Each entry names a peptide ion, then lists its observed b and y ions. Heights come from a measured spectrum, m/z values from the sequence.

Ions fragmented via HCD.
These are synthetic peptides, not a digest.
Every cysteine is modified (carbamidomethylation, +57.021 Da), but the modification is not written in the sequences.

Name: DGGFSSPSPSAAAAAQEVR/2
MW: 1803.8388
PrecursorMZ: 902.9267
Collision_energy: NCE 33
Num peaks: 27
173.06 2 b2
175.12 5 y1
230.08 17 b3
274.19 9 y2
377.15 8 b4
403.23 4 y3
464.18 5 b5
531.29 6 y4
535.78 20 y11 2+
551.21 4 b6
579.30 2 y12 2+
602.33 13 y5
627.83 9 y13 2+
648.26 1 b7
671.34 5 y14 2+
673.36 15 y6
735.29 2 b8
744.40 17 y7
815.44 17 y8
886.47 11 y9
973.51 8 y10
990.42 1 b11
1070.56 57 y11
1157.59 14 y12
1254.64 100 y13
1341.68 15 y14
1428.71 10 y15

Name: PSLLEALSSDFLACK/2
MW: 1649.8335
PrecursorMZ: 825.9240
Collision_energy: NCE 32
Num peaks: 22
147.11 15 y1
185.09 46 b2
298.18 100 b3
307.14 37 y2
378.18 33 y3
411.26 28 b4
491.26 17 y4
540.30 23 b5
611.34 31 b6
638.33 32 y5
724.42 6 b7
753.36 11 y6
811.46 10 b8
840.39 29 y7
927.42 68 y8
1013.51 10 b10
1040.51 47 y9
1111.55 63 y10
1240.59 52 y11
1353.67 27 y12
1466.76 11 y13
1553.79 10 y14

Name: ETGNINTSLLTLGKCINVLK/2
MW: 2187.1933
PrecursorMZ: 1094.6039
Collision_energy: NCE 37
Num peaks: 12
147.11 77 y1
231.10 18 b2
260.20 31 y2
402.16 86 b4
473.31 54 y4
515.25 22 b5
746.42 71 y6
931.54 100 y8
1030.08 18 y19 2+
1044.62 31 y9
1145.67 97 y10
1258.76 52 y11